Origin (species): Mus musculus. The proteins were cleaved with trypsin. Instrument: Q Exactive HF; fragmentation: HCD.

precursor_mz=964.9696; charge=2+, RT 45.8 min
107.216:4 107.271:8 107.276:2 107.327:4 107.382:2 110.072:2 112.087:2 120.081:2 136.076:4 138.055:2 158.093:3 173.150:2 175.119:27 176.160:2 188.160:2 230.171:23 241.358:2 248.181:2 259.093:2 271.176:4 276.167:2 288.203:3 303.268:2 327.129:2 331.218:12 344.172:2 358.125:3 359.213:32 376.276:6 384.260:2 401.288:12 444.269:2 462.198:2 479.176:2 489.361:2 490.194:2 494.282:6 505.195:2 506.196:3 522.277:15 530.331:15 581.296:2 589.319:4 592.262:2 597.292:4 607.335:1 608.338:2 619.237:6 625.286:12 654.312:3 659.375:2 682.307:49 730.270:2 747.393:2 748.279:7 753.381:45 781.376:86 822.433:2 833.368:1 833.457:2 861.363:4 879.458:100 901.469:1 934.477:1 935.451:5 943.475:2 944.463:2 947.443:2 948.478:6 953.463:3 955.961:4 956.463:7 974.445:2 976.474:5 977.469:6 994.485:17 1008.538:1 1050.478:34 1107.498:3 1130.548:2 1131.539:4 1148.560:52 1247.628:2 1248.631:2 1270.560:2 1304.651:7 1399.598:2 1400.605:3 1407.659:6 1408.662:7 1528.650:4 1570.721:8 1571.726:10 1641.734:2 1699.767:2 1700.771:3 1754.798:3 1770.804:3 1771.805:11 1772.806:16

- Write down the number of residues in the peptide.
  Length: 15 residues.

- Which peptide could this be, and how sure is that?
  [TMT6plex]-EYCGVPGDGYEELIR
Probability correct: 99%

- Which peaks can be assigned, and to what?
  175.119 y1 | 288.203 y2 | 401.288 y3 | 530.331 y4 | 659.375 y5 | 822.433 y6 | 879.458 y7 | 994.485 y8 | 1148.560 y10 | 1247.628 y11 | 1304.651 y12 | 1407.659 y13 | 1570.721 y14 | 359.213 b1 | 522.277 b2 | 625.286 b3 | 682.307 b4 | 781.376 b5 | 935.451 b7 | 1050.478 b8 | 1107.498 b9 | 1270.560 b10 | 1399.598 b11 | 1528.650 b12 | 1641.734 b13 | 158.093 y1-NH3 | 271.176 y2-NH3 | 384.260 y3-NH3 | 976.474 y8-H2O | 1130.548 y10-H2O | 1131.539 y10-NH3 | 331.218 a1 | 494.282 a2 | 597.292 a3 | 654.312 a4 | 753.381 a5 | 955.961 parent-H2O++ | 956.463 parent-NH3++ | 259.093 internal EE | 327.129 internal PGDG | 479.176 internal GYEE | 490.194 internal PGDGY | 619.237 internal PGDGYE | 112.087 imm R-NH3 | 136.076 imm Y | 230.171 whole tag | 1248.631 y11 isotope | 1400.605 b11 isotope | 1408.662 y13 isotope | 1571.726 y14 isotope

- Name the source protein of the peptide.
  Protein AMBP (Ambp, Q07456), residues 334 to 348.

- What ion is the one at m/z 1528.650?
  The annotation at m/z 1528.650 is b12, which stands for the first 12 residues (EYCGVPGDGYEE), charge 1+.

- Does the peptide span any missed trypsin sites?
  None.

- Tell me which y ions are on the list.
  y1, y2, y3, y4, y5, y6, y7, y8, y10, y11, y12, y13 and y14.